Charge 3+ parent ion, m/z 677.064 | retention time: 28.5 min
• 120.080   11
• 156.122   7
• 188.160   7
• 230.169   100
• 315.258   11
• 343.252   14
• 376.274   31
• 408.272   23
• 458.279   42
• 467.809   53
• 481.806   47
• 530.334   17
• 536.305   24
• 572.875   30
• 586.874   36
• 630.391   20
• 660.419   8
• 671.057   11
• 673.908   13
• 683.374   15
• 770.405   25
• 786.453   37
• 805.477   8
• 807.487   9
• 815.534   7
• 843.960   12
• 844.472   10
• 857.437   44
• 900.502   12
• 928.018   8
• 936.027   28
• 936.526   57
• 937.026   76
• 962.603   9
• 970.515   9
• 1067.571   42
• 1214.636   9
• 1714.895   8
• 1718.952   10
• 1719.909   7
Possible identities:
1. (tmt)-IN(deam)K(tmt)FPLSSFC(cam)K(tmt) [99%]
Modified residues: a TMT 6/10/11-plex tag on the N-terminus, deamidation on N2, a TMT 6/10/11-plex tag on K3, carbamidomethylation on C10 and a TMT 6/10/11-plex tag on K11; Elemental formula: C86[13C]12H156N17[15N]3O23S; Theoretical neutral mass: 2028.1687 Da; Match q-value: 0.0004; Protein: Lumican (LUM, P51890); Location: 291-301; Order not fixed by the main ion series: none
Matched peaks:
- y1, 376.274
- y2, 536.305
- y3, 683.374
- y4, 770.405
- y5, 857.437
- y6, 970.515
- y7, 1067.571
- y8, 1214.636
- y9^2+, 786.453
- y10^2+, 843.960
- b1, 343.252
- b2, 458.279
- b3, 815.534
- b3^2+, 408.272
- b4, 962.603
- b4^2+, 481.806
- b5^2+, 530.334
- b6^2+, 586.874
- b7^2+, 630.391
- b8^2+, 673.908
- a1, 315.258
- prec-18^3+, 671.057
- Imm-F, 120.080
- intact tag, 230.169

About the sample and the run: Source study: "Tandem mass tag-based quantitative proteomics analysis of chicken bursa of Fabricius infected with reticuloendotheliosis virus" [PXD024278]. The sample was taken from Gallus gallus. Conditions of this sample: strain: specific-pathogen-free chicken; material: bursa of Fabricius; fraction: 5. The enzyme used for digestion was trypsin. Spectra from Q Exactive Plus, fragmentation method HCD.